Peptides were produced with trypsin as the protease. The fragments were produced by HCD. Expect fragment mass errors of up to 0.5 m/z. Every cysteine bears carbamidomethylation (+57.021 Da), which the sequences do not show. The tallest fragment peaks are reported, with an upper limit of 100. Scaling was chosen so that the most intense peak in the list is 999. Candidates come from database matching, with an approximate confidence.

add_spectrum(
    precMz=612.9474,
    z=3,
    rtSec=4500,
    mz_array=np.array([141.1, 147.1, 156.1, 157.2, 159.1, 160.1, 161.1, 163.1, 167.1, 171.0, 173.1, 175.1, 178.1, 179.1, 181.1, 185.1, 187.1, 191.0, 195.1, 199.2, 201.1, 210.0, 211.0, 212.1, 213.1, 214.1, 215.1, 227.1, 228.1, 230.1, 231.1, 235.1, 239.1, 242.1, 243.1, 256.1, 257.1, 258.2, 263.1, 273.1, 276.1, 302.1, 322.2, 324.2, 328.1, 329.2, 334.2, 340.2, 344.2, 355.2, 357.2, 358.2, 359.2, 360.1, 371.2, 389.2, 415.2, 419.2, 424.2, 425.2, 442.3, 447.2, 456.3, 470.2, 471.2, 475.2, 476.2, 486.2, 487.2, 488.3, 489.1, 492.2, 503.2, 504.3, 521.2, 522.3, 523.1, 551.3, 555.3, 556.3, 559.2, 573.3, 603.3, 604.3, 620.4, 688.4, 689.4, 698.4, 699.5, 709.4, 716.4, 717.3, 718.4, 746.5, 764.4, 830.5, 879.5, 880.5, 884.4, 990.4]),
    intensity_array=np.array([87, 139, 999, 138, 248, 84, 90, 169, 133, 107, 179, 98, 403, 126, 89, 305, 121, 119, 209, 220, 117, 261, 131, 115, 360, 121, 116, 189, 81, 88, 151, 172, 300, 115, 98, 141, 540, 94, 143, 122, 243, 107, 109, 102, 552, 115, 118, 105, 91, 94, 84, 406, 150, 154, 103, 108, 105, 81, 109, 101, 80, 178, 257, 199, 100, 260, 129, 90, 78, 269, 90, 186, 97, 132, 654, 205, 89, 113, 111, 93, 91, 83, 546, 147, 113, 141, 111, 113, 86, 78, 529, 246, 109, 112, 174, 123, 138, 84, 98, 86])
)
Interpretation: DPDFQILEDGSVYTTH
Certainty: 0.99
PTMs: none | Monoisotopic mass: 1835.8214 Da | Share of listed intensity explained: 41% | Backbone bonds with an ion: 12 of 15 | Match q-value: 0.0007 | Measured neutral mass: 1835.820 Da | Residues whose order the peaks leave open: D1-P2, L7-E8, G10-S11
Annotated peaks: 156.1 [y1], 185.1 [a2], 195.1 [b2-H2O], 213.1 [b2], 239.1 [y2-H2O], 257.1 [y2], 328.1 [b3], 340.2 [y3-H2O], 358.2 [y3], 475.2 [b4], 503.2 [y4-H2O], 521.2 [y4], 522.3 [y4 13C], 603.3 [b5], 604.3 [b5 13C], 620.4 [y5], 698.4 [b6-H2O], 716.4 [b6], 717.3 [b6 13C], 764.4 [y7], 879.5 [y8], 880.5 [y8 13C]